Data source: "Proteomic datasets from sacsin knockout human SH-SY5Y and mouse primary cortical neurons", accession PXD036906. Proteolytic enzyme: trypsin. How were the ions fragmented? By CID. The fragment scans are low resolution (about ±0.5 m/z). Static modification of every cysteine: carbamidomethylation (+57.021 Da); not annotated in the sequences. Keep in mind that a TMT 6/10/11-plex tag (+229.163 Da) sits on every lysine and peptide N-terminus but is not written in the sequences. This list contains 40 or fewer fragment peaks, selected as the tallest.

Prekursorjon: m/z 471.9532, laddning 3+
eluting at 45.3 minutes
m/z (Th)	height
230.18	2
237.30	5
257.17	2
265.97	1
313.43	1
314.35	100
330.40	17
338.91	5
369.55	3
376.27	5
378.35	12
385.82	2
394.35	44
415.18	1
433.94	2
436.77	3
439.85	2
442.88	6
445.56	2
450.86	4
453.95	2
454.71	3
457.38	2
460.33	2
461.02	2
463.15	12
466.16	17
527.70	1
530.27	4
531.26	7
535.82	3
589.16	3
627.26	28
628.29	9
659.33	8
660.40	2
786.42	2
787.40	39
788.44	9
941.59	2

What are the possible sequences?
TSLQQPGPK
Conf.: 99%

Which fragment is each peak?
237.30 -> y2^2+, 314.35 -> y4^2+, 330.40 -> b4^2+, 376.27 -> y1, 378.35 -> y5^2+, 394.35 -> b5^2+, 466.16 -> prec-H2O^3+, 530.27 -> y3, 531.26 -> b3, 627.26 -> y4, 628.29 -> y4 isotope, 659.33 -> b4, 660.40 -> b4 isotope, 787.40 -> b5, 788.44 -> b5 isotope

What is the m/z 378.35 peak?
m/z 378.35 corresponds to y5^2+, i.e. the last 5 residues (QPGPK), charge 2+.

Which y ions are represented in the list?
y1, y2, y3, y4 and y5.